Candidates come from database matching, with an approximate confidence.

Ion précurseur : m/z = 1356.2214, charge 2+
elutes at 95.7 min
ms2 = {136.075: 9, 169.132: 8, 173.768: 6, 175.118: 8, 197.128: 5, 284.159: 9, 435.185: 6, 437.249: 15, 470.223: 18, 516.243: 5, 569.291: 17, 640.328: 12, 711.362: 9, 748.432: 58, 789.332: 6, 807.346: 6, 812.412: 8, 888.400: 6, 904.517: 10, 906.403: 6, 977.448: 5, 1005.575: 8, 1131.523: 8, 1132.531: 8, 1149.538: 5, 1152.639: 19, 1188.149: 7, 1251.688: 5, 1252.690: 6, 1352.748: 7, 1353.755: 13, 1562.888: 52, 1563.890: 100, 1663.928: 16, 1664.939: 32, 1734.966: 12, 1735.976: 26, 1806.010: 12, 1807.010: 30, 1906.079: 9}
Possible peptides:
* SSYPVSGEVAATPITVFTGVPTIYVR (prob. 0.99)
Formula: C125H195N29O38
Monoisotopic mass: 2710.4218 Da
Error: +2.4 ppm
Share of listed intensity explained: 64%
Measured neutral mass: 2710.428 Da
Order not fixed by the main ion series: S1-P4, V5-E8, P13-I14, G19-V20, P21-I23, Y24-V25
Fragment annotation: 136.075 [immonium Y]; 169.132 [int. PV-CO]; 175.118 [y1]; 197.128 [int. PV]; 284.159 [int. PVS]; 435.185 [b4]; 437.249 [y3]; 470.223 [int. PVSGE]; 516.243 [b5-H2O]; 569.291 [int. PVSGEV]; 748.432 [y6]; 789.332 [b8-H2O]; 807.346 [b8]; 888.400 [b9-H2O]; 904.517 [y8]; 906.403 [b9]; 977.448 [b10]; 1005.575 [y9]; 1131.523 [b12-H2O]; 1132.531 [b12-H2O M+1]; 1149.538 [b12]; 1152.639 [y10]; 1251.688 [y11]; 1252.690 [y11 M+1]; 1352.748 [y12]; 1562.888 [y14]; 1663.928 [y15]; 1664.939 [y15 M+1]; 1734.966 [y16]; 1806.010 [y17]

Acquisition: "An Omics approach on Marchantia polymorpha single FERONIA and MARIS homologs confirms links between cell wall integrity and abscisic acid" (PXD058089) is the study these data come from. The material is from Marchantia polymorpha. Conditions of this sample: run type: fraction series; material: thallus with rhizoids; pooled conditions: Tak-1, Tak-2, Mpfer-1, Mpmri-1; extract: strong cation exchange fractionation; fraction: SCX fraction 5. Protein digestion was performed with trypsin. Acquisition: HCD on Q Exactive Plus.